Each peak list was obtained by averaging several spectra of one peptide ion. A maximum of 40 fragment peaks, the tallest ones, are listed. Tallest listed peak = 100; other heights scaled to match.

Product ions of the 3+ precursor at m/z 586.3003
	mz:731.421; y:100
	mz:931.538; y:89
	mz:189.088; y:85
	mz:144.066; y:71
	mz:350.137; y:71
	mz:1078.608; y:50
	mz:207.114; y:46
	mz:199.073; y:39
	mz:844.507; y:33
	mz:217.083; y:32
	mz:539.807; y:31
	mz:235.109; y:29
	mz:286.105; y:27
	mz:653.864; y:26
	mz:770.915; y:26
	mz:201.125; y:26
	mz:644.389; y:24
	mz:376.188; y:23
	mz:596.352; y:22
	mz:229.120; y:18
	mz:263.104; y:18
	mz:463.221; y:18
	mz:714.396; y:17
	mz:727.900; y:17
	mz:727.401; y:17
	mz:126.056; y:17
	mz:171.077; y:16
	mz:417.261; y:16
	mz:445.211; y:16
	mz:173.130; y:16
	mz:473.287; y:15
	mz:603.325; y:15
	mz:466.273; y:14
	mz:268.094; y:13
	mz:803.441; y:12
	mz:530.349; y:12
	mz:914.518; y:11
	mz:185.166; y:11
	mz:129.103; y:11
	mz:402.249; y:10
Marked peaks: 417.261 y3+, 530.349 y4+, 644.389 y5+, 731.421 y6+, 844.507 y7+, 931.538 y8+, 466.273 y8++, 1078.608 y9+, 539.807 y9++, 596.352 y10++, 653.864 y11++, 727.401 y12++, 770.915 y13++, 217.083 b2+, 129.103 y1-H2O+, 714.396 y6-NH3+, 914.518 y8-NH3+, 199.073 b2-H2O+, 286.105 b3-H2O+, 189.088 a2+, 173.130 int(SI-CO), 201.125 int(SI), 207.114 int(SF-CO), 229.120 int(DL), 235.109 int(SF), 263.104 int(FD), 350.137 int(SFD), 376.188 int(FDL), 463.221 int(SFDL), 727.900 y12++ 13C
Best hit: DTSFDLFSISNINRK
Posterior probability: 99%
Modifications: none | Monoisotopic mass: 1755.8792 Da | Cleavages seen: 11 of 14 | Source protein: Thrombospondin-2 (Thbs2, Q03350) | Organism: Mus musculus | Order not shown by the fragments: D1-T2, N13-K15

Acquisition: The sample is from Mus musculus. For these spectra the fragmentation method was HCD.